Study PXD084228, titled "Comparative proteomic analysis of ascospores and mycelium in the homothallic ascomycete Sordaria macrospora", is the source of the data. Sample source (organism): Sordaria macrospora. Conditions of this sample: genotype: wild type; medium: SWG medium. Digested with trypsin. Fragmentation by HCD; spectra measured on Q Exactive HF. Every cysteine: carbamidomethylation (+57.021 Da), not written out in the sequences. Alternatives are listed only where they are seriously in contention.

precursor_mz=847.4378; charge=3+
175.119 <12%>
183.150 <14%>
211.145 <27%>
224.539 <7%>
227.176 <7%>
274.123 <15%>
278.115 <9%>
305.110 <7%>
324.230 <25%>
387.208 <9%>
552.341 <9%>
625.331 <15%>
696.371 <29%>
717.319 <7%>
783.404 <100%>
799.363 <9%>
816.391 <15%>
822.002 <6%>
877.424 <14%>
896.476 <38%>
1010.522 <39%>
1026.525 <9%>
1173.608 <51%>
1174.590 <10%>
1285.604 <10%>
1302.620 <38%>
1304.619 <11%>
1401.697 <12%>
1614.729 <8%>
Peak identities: y7 at 783.404 | y10 at 1173.608 | y9 at 1010.522 | y8 at 896.476 | y11 at 1302.620 | y6 at 696.371 | internal PL at 211.145 | internal PLL at 324.230 | b2 at 274.123 | b7 at 816.391 | y5 at 625.331 | internal PL-CO at 183.150 | y1 at 175.119 | y12 at 1401.697 | y11-NH3 at 1285.604 | internal YN at 278.115 | b7-NH3 at 799.363 | b9 at 1026.525 | internal PLLVE at 552.341 | b3 at 387.208 | b6 at 717.319 | internal LL at 227.176
Proposed sequence: ICLSNEVPLLVEYNISASSYLR
Conf.: very likely
Theoretical neutral mass: 2539.2992 Da
Error: -3.0 ppm
Explained intensity: 89%
Species: Sordaria macrospora
Neutral mass: 2539.292 Da